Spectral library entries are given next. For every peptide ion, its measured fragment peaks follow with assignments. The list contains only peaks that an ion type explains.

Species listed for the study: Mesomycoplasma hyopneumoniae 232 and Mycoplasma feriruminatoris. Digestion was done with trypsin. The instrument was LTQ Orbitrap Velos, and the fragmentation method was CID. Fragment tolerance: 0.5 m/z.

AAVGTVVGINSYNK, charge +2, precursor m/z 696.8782
{382.19, 115} [b5-H2O];{383.19, 28} [b5-H2O isotope];{400.21, 34} [b5];{424.25, 49} [y3];{471.26, 37} [a6];{481.28, 335} [b6-H2O];{482.26, 80} [b6-H2O isotope];{499.24, 164} [b6];{511.24, 115} [y4];{512.25, 31} [y4 isotope]
{567.40, 116} [y11-H2O^2];{580.35, 266} [b7-H2O];{581.37, 63} [b7-H2O isotope];{598.42, 130} [b7];{599.42, 23} [b7 isotope];{616.97, 235} [y12-H2O^2];{625.45, 427} [y5];{626.42, 126} [y5 isotope];{637.34, 78} [b8-H2O];{655.32, 54} [b8]
{738.37, 170} [y6];{739.41, 44} [y6 isotope];{750.45, 104} [b9-H2O];{751.54, 29} [b9-H2O isotope];{768.41, 79} [b9];{769.60, 30} [b9 isotope];{795.42, 999} [y7];{796.38, 306} [y7 isotope];{864.48, 49} [b10-H2O];{882.50, 43} [b10]
{894.46, 809} [y8];{895.47, 258} [y8 isotope];{952.57, 21} [b11-NH3];{969.61, 32} [b11];{993.55, 159} [y9];{994.59, 40} [y9 isotope];{1094.68, 55} [y10];{1114.58, 24} [b12-H2O];{1133.60, 83} [y11-H2O];{1151.62, 130} [y11]
{1152.68, 66} [y11 isotope];{1246.56, 29} [b13];{1247.70, 26} [b13 isotope]
Match probability: 0.99